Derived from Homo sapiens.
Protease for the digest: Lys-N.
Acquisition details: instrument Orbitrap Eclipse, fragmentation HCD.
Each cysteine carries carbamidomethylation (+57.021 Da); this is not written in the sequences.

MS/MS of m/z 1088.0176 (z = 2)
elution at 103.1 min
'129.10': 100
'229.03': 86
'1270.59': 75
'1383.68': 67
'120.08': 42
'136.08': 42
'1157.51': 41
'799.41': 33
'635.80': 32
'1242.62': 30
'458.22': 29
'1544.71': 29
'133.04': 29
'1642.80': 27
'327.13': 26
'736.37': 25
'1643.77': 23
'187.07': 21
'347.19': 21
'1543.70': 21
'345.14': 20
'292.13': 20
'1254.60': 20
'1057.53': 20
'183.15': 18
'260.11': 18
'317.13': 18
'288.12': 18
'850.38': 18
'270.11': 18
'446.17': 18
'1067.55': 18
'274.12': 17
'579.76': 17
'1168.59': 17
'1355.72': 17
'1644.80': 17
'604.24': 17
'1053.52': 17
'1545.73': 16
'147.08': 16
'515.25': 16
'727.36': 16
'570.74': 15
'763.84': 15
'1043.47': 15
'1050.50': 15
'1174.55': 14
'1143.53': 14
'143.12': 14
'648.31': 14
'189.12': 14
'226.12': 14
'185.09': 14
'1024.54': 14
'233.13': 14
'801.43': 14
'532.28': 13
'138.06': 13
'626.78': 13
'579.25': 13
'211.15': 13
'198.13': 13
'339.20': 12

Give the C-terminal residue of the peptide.
Glycine (G).

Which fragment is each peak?
- Imm-F, 120.08
- Imm-C(cam), 133.04
- y2, 189.12
- b2-H2O, 198.13
- internal-GET-H2O, 270.11
- internal-GET, 288.12
- internal-CVG, 317.13
- internal-GETG, 345.14
- y4, 347.19
- internal-CVGE, 446.17
- y5-H2O, 458.22
- b5-NH3, 515.25
- b5, 532.28
- b10-NH3++, 570.74
- b10++, 579.25
- b10++ isotope, 579.76
- b11-H2O++, 626.78
- b11++, 635.80
- b7, 736.37
- b13-NH3++, 763.84
- b9, 1043.47
- b19++, 1050.50
- b10, 1157.51
- b11, 1270.59
- b12, 1383.68
- b13, 1543.70
- b13 isotope, 1544.71
- b14, 1642.80
- y15, 1643.77

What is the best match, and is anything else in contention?
KSTSQGFCFNILCVGETGIG
Certainty: 0.99

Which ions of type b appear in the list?
b5, b7, b9, b10, b11, b12, b13, b14 and b19.

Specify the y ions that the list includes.
y2, y4 and y15.

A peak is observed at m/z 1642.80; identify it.
The signal at m/z 1642.80 is annotated b14: the first 14 residues (KSTSQGFCFNILCV), charge 1+.